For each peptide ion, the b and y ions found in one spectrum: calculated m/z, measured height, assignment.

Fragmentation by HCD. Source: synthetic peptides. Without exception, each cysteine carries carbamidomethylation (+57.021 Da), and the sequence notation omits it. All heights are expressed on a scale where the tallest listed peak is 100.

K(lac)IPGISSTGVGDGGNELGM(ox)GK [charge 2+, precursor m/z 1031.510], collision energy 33
147.11 18 y1
204.13 29 y2
314.21 41 b2
351.17 14 y3
408.19 52 y4
468.28 16 b4
521.28 24 y5
581.37 8 b5
874.91 100 y19^2
878.40 44 y9
993.43 16 y10
1050.45 72 y11
1149.52 13 y12
1206.54 34 y13
1307.59 27 y14
1394.62 23 y15
1481.65 44 y16
1748.81 30 y19

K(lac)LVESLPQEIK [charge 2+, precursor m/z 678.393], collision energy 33
147.11 16 y1
260.20 7 y2
314.21 52 b2
389.24 6 y3
413.28 32 b3
517.30 3 y4
542.32 4 b4
614.35 100 y5
629.35 2 b5
727.43 10 y6
742.43 2 b6
814.47 31 y7
943.51 48 y8
1042.58 92 y9
1155.66 19 y10

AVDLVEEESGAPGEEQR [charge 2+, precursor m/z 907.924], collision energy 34
171.11 25 b2
175.12 34 y1
286.14 94 b3
303.18 25 y2
399.22 41 b4
432.22 13 y3
618.28 4 y5
627.33 6 b6
715.34 100 y6
786.37 11 y7
843.40 35 y8
930.43 43 y9
1059.47 28 y10
1188.51 27 y11
1317.56 50 y12
1416.62 17 y13

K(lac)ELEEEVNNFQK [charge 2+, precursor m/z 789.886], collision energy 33
147.11 14 y1
275.17 15 y2
330.17 100 b2
422.24 16 y3
443.25 52 b3
536.28 17 y4
572.29 12 b4
650.33 34 y5
701.34 4 b5
749.39 23 y6
878.44 23 y7
929.45 4 b7
1007.48 34 y8
1136.52 36 y9
1249.61 55 y10
1378.65 13 y11